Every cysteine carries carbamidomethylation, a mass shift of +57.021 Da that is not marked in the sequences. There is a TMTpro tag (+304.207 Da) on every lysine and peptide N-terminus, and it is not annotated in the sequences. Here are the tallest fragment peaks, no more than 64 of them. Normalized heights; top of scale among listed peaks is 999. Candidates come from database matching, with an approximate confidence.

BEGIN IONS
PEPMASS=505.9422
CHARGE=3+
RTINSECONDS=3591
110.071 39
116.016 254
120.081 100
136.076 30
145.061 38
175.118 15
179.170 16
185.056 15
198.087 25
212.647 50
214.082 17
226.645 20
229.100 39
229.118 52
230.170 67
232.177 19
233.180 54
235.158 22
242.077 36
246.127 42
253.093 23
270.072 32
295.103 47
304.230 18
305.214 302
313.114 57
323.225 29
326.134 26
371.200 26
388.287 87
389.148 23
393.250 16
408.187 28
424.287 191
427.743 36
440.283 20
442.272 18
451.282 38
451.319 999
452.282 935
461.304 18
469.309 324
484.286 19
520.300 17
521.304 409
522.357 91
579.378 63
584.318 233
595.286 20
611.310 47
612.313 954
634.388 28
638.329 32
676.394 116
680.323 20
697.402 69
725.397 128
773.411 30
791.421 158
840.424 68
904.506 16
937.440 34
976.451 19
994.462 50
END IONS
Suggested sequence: FCLDN(-nh3)GAK
Probability: 90%
Modifications: ammonia loss on N5
Molecular formula: C55[13C]14H108N12[15N]4O19S
Calculated mass: 1514.8048 Da
Intensity explained: 68%
Bonds covered: 7 of 7
Protein's organism: Rattus norvegicus
Neutral mass: 1514.805 Da
Peak identities:
451.319 → y1
612.313 → b2
452.282 → b1
305.214 → tag ion
584.318 → a2
424.287 → a1
791.421 → y5
725.397 → b3
676.394 → y4
120.081 → imm F
522.357 → y2
697.402 → a3
840.424 → b4
579.378 → y3
229.118 → int(LD)
994.462 → b6
937.440 → b5
270.072 → int(DN(-nh3)G)
773.411 → y5-H2O
326.134 → int(LDN(-nh3))
389.148 → int(CLD)
976.451 → b6-H2O
904.506 → y6

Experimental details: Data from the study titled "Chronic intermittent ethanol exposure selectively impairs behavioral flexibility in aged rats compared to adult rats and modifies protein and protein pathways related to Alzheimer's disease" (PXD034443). Taxon: Rattus norvegicus. Sample details: material: hippocampus; time: aged (70 weeks old at start); tmt mix: ethanol gavage and water gavage rats; fraction: 17. The peptides result from digestion with trypsin. The instrument in this experiment was Q Exactive HF.